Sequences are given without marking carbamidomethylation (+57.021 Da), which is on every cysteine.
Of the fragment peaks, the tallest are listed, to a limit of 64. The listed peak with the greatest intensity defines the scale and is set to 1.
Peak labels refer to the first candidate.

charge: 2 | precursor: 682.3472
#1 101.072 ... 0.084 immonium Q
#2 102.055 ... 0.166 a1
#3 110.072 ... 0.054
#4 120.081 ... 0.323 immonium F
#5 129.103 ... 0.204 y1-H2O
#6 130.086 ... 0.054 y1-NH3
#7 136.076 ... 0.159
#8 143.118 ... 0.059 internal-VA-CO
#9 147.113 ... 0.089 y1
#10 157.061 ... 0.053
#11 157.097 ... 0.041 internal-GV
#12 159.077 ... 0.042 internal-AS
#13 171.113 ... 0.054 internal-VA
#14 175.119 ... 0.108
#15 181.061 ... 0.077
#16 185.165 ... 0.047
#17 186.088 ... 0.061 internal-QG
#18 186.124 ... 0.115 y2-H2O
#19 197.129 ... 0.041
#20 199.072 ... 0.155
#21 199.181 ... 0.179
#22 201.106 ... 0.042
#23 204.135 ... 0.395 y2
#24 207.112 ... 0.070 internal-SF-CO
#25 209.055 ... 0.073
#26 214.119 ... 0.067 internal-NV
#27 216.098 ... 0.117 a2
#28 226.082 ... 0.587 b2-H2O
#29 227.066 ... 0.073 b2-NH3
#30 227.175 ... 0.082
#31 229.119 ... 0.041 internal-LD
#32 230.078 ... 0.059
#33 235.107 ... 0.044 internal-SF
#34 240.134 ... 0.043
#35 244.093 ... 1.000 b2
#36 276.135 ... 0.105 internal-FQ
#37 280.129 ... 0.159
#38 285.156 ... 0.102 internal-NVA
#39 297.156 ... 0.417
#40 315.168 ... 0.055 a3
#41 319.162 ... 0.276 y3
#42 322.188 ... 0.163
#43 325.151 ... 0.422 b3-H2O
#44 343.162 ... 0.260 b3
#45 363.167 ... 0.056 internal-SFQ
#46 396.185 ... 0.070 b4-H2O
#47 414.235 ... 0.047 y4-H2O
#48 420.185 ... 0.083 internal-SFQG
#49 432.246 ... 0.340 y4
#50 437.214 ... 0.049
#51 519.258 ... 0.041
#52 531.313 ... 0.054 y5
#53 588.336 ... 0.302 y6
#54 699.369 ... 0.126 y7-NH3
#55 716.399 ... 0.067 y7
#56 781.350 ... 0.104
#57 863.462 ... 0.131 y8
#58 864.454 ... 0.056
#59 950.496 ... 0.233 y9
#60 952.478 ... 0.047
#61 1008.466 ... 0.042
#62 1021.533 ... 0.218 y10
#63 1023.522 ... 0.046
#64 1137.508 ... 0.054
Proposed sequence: ENVASFQGVLDGK
Certainty: 99%
Molecular formula: C59H94N16O21
Precursor error: +1.4 ppm
Explained intensity: 74%
Neutral mass: 1362.680 Da

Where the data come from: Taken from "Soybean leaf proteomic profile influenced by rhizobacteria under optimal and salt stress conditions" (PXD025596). Sampled organism(s): Glycine max. Protein cleavage by trypsin. The mass spectrometer used for acquisition was Q Exactive HF.